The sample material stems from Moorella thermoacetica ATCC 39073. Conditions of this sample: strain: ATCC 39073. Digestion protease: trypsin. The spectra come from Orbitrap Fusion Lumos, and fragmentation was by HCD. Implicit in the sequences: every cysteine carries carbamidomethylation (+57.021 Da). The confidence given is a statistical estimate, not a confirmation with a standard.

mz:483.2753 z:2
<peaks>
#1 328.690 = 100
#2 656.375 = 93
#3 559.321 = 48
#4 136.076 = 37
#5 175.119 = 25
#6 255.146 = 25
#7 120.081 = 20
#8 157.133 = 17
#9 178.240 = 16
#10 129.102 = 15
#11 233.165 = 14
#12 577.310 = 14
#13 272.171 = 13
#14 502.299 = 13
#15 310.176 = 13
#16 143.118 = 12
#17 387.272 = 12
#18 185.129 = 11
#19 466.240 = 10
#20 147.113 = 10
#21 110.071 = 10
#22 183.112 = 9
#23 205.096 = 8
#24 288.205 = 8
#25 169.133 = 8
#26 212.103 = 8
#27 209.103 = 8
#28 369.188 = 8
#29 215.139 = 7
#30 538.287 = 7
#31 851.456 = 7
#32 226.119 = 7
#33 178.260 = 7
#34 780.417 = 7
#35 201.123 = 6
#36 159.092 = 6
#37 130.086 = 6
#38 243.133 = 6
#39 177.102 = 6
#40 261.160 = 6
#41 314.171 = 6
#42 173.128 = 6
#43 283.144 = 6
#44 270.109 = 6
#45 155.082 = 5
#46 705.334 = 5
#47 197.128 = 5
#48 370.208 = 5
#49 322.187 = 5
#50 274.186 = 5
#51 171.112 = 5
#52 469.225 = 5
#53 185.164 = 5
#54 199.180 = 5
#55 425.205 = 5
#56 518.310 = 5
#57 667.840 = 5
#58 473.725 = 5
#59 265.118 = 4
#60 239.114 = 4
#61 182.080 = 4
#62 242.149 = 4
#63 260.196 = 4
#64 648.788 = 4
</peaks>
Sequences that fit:
1. (pyro)-QVVPGDVLR: 0.99
Mods: cyclisation to pyroglutamate on the N-terminus; Elemental formula: C43H72N12O13; Theoretical neutral mass: 964.5342 Da; Order not shown by the fragments: Q1-V3
Assigned peaks: PG internal (155.082); VP-CO internal (169.133); y1 (175.119); a2 (183.112); VP internal (197.128); PGD internal (270.109); y2 (288.205); b3 (310.176); y6 2+ (328.690); y3 (387.272); y4 (502.299); y5 (559.321); y6 (656.375)